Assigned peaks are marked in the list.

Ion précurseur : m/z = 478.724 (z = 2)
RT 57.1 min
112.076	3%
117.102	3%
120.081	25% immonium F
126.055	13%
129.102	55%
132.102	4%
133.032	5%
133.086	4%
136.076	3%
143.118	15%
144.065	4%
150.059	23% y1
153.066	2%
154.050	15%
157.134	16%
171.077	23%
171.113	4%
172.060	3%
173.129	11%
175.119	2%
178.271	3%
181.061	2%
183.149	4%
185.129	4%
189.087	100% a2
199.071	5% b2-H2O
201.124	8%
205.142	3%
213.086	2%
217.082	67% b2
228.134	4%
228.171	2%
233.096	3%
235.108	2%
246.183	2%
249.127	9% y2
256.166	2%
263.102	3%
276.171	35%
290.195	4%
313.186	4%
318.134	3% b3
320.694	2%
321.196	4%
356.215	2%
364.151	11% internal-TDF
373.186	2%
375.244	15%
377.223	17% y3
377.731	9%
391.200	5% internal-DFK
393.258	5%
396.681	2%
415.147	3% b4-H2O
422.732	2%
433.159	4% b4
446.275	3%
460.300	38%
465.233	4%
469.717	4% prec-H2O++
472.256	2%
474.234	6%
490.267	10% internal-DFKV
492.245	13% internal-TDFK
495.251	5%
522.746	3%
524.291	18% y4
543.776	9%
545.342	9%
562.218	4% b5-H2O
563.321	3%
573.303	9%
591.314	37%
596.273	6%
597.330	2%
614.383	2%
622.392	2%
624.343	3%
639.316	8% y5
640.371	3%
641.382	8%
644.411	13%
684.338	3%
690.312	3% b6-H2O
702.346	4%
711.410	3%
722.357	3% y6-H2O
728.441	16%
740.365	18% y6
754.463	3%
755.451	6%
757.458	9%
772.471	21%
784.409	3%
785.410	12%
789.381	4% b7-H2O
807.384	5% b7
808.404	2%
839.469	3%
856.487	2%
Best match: SETDFKVM (confident, 99%)
Modifications: none; Formula: C41H65N9O15S; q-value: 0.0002; Stretches of unproven order: S1-E2

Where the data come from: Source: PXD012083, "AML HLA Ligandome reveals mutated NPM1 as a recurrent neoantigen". The biological material was derived from Homo sapiens. Experimental condition: clinical group: acute myeloid leukemia; extract: HLA-bound peptides (immunoprecipitation). Proteolytic digestion was not part of the sample preparation. Fragmentation: HCD.